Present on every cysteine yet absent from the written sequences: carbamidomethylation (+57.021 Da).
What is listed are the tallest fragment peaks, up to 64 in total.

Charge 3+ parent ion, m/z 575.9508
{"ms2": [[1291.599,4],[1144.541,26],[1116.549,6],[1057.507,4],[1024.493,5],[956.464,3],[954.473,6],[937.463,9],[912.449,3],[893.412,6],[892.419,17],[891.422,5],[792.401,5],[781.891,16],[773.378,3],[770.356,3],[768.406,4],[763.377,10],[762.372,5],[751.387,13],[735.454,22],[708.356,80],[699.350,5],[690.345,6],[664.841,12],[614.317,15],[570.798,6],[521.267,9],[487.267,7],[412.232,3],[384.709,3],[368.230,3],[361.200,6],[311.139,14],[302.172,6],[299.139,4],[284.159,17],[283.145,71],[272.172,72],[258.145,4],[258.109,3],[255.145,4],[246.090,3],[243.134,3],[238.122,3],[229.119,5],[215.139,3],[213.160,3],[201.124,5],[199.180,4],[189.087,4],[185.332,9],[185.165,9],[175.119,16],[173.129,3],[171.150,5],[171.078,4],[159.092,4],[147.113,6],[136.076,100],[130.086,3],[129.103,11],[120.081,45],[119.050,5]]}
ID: YFSTSVSWPGRGEPR
Posterior probability: 99%
Theoretical neutral mass: 1724.8271 Da
Intensity explained: 66%
Bonds covered: 9 of 14
Stretches of unproven order: S7-W8, P9-E13
Fragment annotation:
| m/z | ion |
|---|---|
| 175.119 | y1 +R |
| 272.172 | y2 +P |
| 768.406 | y7 |
| 384.709 | y7²⁺ |
| 521.267 | y9²⁺ +SW |
| 570.798 | y10²⁺ +V |
| 614.317 | y11²⁺ +S |
| 664.841 | y12²⁺ +T |
| 708.356 | y13²⁺ +S |
| 781.891 | y14²⁺ +F |
| 311.139 | b2 +YF |
| 255.145 | y2-NH3 |
| 751.387 | y7-NH3 |
| 937.463 | y8-NH3 |
| 1024.493 | y9-NH3 |
| 699.350 | y13-H2O²⁺ |
| 773.378 | y14-NH3²⁺ |
| 283.145 | a2 |
| 171.078 | int(ST-H2O) |
| 189.087 | int(ST) |
| 120.081 | imm. F |
| 136.076 | imm. Y |
| 159.092 | imm. W |

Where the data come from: Source species: Homo sapiens. Conditions of this sample: material: high-grade serous ovarian tumour tissue; clinical group: high-grade serous ovarian cancer. MS2 fragmentation method: HCD.